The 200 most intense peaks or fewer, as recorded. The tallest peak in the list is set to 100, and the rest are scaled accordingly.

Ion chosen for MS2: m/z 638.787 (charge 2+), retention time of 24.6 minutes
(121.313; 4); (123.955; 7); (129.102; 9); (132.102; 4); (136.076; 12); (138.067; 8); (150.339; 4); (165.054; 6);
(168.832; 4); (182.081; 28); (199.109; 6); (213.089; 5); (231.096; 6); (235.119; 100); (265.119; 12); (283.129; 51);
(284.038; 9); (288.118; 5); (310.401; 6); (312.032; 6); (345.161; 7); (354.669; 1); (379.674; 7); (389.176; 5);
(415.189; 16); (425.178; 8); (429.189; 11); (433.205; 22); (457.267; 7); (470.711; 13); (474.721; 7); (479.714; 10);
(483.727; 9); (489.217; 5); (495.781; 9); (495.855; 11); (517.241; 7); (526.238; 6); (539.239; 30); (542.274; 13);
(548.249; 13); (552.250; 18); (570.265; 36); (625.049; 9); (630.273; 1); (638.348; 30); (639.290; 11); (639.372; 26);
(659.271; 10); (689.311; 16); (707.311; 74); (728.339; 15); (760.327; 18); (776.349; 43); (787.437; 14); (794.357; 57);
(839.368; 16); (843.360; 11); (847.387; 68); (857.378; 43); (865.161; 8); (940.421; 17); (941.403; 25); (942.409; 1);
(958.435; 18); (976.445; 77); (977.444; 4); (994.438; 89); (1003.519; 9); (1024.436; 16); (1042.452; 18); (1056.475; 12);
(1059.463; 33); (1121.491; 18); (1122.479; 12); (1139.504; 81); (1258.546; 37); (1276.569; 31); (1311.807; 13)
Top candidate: HPTSFHSAETY
Probability: 0.99
Also possible: none
Modifications: none
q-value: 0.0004
Protein: Sister chromatid cohesion protein PDS5 homolog A (PDS5A, Q29RF7)
Residues: 670-680
Taxon: Homo sapiens
Order taken from the database: S4-F5, H6-S7
Peak assignments: 182.081: y1, 283.129: y2, 707.311: y6, 941.403: y8, 1042.452: y9, 1139.504: y10, 235.119: b2, 570.265: b5, 794.357: b7, 433.205: b8 2+, 994.438: b9, 548.249: b10 2+, 265.119: y2-H2O, 1024.436: y9-H2O, 1121.491: y10-H2O, 552.250: b5-H2O, 689.311: b6-H2O, 345.161: b6-H2O 2+, 776.349: b7-H2O, 847.387: b8-H2O, 976.445: b9-H2O, 539.239: b10-H2O 2+, 542.274: a5, 630.273: prec-NH3 2+, 1276.569: prec, 199.109: internal PT, 213.089: internal ET-H2O, 231.096: internal ET, 288.118: internal SAE, 425.178: internal HSAE, 136.076: imm(Y), 942.409: y8 isotope, 977.444: b9-H2O isotope

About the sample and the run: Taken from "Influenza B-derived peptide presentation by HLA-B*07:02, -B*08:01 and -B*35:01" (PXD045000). organism=Homo sapiens. Experimental condition: strain: C1R.B*35:01; material: B-lymphoblastoid cells; genotype: transfected with HLA-B*35:01; treatment: uninfected; extract: HLA class I peptides immunopurified with W6/32 antibody; fraction: pool 9. No protease was used to prepare these peptides. Spectra from Q Exactive.